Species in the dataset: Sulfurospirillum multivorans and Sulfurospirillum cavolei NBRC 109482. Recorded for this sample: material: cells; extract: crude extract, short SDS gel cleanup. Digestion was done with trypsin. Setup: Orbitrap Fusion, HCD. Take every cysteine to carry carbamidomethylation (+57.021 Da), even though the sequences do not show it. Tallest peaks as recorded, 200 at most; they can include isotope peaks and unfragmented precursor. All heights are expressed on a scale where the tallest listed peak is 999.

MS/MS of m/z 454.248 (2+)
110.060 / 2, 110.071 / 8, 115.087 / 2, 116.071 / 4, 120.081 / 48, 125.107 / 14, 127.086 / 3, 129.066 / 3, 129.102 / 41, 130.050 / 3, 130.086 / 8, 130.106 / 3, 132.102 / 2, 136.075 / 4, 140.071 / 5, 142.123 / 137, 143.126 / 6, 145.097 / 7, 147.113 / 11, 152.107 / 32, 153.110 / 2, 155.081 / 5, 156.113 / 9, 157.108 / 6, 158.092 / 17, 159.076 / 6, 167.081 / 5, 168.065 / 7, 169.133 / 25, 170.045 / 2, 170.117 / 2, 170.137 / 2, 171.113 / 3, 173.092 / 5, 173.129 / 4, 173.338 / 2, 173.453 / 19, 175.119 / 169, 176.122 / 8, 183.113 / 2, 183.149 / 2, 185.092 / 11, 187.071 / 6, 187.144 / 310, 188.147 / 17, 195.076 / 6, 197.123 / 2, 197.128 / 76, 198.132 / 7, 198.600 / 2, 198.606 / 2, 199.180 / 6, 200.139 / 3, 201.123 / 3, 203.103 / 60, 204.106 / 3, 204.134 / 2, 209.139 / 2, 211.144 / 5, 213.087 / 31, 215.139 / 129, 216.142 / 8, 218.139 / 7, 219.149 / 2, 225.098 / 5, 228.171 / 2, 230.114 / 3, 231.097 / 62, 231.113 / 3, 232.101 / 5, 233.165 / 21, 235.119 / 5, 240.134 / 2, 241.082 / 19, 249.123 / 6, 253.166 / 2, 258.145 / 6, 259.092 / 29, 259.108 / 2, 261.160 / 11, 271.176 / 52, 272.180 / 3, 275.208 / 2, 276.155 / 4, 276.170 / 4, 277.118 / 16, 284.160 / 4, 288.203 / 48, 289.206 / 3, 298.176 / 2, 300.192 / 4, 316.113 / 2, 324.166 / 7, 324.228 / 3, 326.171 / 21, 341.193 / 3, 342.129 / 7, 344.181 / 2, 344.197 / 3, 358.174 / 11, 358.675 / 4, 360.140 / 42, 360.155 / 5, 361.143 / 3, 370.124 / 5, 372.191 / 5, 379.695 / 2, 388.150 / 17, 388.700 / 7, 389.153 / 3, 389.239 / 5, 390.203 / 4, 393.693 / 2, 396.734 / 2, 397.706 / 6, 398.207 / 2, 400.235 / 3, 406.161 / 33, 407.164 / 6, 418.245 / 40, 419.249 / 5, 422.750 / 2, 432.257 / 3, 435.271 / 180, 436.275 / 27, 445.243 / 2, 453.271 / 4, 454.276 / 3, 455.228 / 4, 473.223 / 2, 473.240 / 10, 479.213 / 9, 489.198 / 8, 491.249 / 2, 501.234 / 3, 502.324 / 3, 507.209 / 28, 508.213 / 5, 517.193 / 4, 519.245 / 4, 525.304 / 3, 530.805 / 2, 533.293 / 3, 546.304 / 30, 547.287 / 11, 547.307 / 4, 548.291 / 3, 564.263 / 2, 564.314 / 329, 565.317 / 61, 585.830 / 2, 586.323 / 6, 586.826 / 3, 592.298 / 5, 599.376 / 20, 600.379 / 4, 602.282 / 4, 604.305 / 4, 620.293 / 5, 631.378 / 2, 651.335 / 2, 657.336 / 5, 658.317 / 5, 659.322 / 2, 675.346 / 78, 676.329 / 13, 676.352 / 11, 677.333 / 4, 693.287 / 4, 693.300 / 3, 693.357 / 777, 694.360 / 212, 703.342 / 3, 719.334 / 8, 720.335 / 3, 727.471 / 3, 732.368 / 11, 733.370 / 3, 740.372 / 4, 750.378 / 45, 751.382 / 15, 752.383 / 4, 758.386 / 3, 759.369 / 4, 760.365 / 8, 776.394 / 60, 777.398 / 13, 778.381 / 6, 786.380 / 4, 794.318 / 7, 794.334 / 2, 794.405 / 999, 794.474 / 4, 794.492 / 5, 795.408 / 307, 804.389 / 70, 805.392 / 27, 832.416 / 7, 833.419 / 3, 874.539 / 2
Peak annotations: y1 = 175.119; y2 = 288.203; y3 = 435.271; y4 = 564.314; y5 = 693.357; y6 = 794.405; y6^2+ = 397.706; b2 = 215.139; b3 = 344.181; b4 = 473.223; b5 = 620.293; y1-H2O = 157.108; y1-NH3 = 158.092; y2-NH3 = 271.176; y3-NH3 = 418.245; y4-H2O = 546.304; y4-NH3 = 547.287; y5-H2O = 675.346; y5-NH3 = 676.329; y6-H2O = 776.394; y6-H2O^2+ = 388.700; b2-H2O = 197.128; b3-H2O = 326.171; b5-H2O = 602.282; a2 = 187.144; a5 = 592.298; precursor-H2O^2+ = 445.243; TE-CO internal = 203.103; TE-H2O internal = 213.087; TE internal = 231.097; FI-CO internal = 233.165; EE-H2O internal = 241.082; EF-CO internal = 249.123; EE internal = 259.092; EF-H2O internal = 259.108; FI internal = 261.160; EF internal = 277.118; TEE-H2O internal = 342.129; TEE internal = 360.140; EFI-H2O internal = 372.191; EEF-H2O internal = 388.150; EFI internal = 390.203; EEF internal = 406.161; TEEF internal = 507.209; EEFI internal = 519.245; Imm-F = 120.081; y1 M+1 = 176.122; a2 M+1 = 188.147; b2-H2O M+1 = 198.132; TE-CO internal M+1 = 204.106; b2 M+1 = 216.142; TE internal M+1 = 232.101; y2-NH3 M+1 = 272.180; y2 M+1 = 289.206; TEE internal M+1 = 361.143; EEF-H2O internal M+1 = 389.153; y6^2+ M+1 = 398.207; EEF internal M+1 = 407.164; y3-NH3 M+1 = 419.249; y3 M+1 = 436.275; TEEF internal M+1 = 508.213; y4-H2O M+1 = 547.307; y4-NH3 M+1 = 548.291; y4 M+1 = 565.317; y5-H2O M+1 = 676.352; y5-NH3 M+1 = 677.333; y5 M+1 = 694.360; y6-H2O M+1 = 777.398; y6 M+1 = 795.408
Best candidate: ITEEFIR
Posterior probability: 0.99
PTMs: none
Bond coverage: 6 of 6
Protein's organism: Sulfurospirillum multivorans
Residues the ladder does not order: none
Another precursor seems to contribute: ATQGEFKPLLEK, charge 3, m/z 454.25; its peaks: y1 = 147.113; b2 = 173.092; y2 = 276.155; b4 = 358.174; y3 = 389.239; y4 = 502.324; y5 = 599.376; y6 = 727.471; y7 = 874.539